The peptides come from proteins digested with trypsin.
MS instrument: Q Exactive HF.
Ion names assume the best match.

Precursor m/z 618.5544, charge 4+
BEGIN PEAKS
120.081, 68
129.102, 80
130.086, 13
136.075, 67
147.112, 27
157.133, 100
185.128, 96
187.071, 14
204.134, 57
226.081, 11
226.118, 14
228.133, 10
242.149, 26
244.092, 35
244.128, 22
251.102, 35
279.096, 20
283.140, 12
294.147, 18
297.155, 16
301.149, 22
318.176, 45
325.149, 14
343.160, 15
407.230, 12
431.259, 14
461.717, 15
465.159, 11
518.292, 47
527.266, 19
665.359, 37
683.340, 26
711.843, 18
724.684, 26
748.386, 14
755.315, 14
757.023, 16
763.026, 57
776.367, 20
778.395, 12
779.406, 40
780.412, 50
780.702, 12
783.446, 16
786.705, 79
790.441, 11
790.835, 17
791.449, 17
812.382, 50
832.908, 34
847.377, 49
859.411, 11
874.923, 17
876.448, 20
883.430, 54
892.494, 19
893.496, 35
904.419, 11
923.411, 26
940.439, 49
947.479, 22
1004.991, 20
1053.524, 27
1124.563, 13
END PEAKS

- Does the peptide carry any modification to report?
  No.

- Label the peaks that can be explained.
  147.112 (y_1) | 204.134 (y_2) | 318.176 (y_3) | 431.259 (y_4) | 518.292 (y_5) | 665.359 (y_6) | 711.843 (y_12(2+)) | 776.367 (y_13(2+)) | 832.908 (y_14(2+)) | 883.430 (y_15(2+)) | 947.479 (y_16(2+)) | 1004.991 (y_17(2+)) | 724.684 (y_18(3+)) | 763.026 (y_19(3+)) | 786.705 (y_20(3+)) | 185.128 (b_2) | 847.377 (b_14(2+)) | 129.102 (y_1-18) | 130.086 (y_1-17) | 301.149 (y_3-17) | 874.923 (y_15-17(2+)) | 157.133 (a_2) | 187.071 (internal AD) | 228.133 (internal LN) | 244.128 (internal DK) | 251.102 (internal DY-28) | 279.096 (internal DY) | 465.159 (internal ADYD) | 120.081 (immonium F) | 136.075 (immonium Y)

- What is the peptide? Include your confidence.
  IADYDKTIEDRDEEIFSLNGK
ID confidence: 99%

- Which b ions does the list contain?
  b2 and b14.

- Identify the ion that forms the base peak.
  m/z 157.133 = a_2; the first 2 residues (IA), charge 1+, minus CO.

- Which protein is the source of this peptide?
  GRIP and coiled-coil domain-containing protein 2-like (LOC116301995, A0A6P8IJG5, Actinia tenebrosa), residues 429 to 449.